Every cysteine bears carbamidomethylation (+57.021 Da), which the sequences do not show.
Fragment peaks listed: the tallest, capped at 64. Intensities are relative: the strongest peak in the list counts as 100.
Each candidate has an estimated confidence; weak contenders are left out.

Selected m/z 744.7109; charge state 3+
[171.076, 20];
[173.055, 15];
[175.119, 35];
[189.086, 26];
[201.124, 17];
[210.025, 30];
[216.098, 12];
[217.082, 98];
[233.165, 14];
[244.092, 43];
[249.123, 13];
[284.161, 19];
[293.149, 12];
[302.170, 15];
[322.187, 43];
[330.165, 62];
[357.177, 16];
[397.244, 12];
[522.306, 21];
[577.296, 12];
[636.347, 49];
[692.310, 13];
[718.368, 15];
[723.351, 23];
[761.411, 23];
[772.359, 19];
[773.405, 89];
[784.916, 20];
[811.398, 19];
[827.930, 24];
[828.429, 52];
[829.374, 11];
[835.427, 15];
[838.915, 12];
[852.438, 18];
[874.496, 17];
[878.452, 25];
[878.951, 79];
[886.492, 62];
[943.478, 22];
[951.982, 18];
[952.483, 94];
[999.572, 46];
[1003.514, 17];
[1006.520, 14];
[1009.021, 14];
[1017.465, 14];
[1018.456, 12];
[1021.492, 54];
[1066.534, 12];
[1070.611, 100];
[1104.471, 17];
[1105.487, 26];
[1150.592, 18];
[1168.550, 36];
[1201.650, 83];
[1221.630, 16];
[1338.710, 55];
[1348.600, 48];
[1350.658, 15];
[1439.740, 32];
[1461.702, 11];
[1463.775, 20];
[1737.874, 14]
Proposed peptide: TDIFTSGATHMALLHNSIFR (confidence 99%)
PTMs: none | Formula: C99H154N28O29S | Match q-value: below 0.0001 | Precursor neutral mass: 2231.111 Da
Labelled peaks:
- y9, 1070.61
- b2, 217.08
- y6, 773.41
- y10, 1201.65
- b3, 330.17
- y7, 886.49
- y11, 1338.71
- y5, 636.35
- y8, 999.57
- y2, 322.19
- y1, 175.12
- a2, 189.09
- y16^2, 878.45
- y15^2, 827.93
- y17-NH3^2, 943.48
- y4, 522.31
- y17^2, 951.98
- internal SI, 201.12
- a3, 302.17
- y16-H2O, 1737.87
- internal FT, 249.12
- internal SGA, 216.10

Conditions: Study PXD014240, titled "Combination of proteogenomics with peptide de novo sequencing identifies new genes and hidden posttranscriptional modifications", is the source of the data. Sample: Sordaria macrospora. Conditions of this sample: strain: R19027 (wild type); genotype: wild type; genome: PRJNA391581; material: mycelium; time: 7 days; medium: BMM liquid medium; method: trypsin digestion, pH 8. The proteins had been digested by trypsin.